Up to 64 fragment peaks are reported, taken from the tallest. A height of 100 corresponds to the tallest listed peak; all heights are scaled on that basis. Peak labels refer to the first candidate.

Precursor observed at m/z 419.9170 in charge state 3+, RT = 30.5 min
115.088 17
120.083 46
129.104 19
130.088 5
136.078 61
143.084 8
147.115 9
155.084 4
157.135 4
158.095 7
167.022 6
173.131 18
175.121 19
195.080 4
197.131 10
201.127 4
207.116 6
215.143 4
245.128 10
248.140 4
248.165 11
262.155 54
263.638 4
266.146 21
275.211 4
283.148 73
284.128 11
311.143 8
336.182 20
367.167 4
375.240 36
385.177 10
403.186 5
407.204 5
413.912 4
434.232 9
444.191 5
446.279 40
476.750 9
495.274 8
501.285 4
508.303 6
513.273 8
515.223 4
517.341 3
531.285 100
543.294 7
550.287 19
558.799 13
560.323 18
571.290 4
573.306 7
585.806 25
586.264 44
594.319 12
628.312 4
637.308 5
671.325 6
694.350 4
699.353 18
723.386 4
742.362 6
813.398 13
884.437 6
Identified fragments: 147.115 = y(1) +K, 275.211 = y(2) +K, 517.341 = y(4) +LE, 508.303 = y(8)++, 129.104 = y(1)-H2O, 130.088 = y(1)-NH3, 495.274 = b(4)-H2O, 248.140 = b(4)-H2O++, 723.386 = b(6)-H2O, 215.143 = a(2), 413.912 = precursor-H2O+++
Candidate: EINRLDLEKK
Estimated confidence: very likely, 90%
Modifications: none
Bonds covered: 4 of 9
Protein match: Thymidylate kinase (tmk, A0A1D2KF56)
Location: 155-164
Stretches of unproven order: E1-I2, N3-D6, L7-E8

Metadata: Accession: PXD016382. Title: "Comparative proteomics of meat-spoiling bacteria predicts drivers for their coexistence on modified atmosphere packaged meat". Sample conditions: material: bacterial cells; medium: meat simulation medium; time: exponential growth phase. Cleaved with trypsin. Mass spectrometer: Q Exactive HF-X. Fragmentation method: HCD.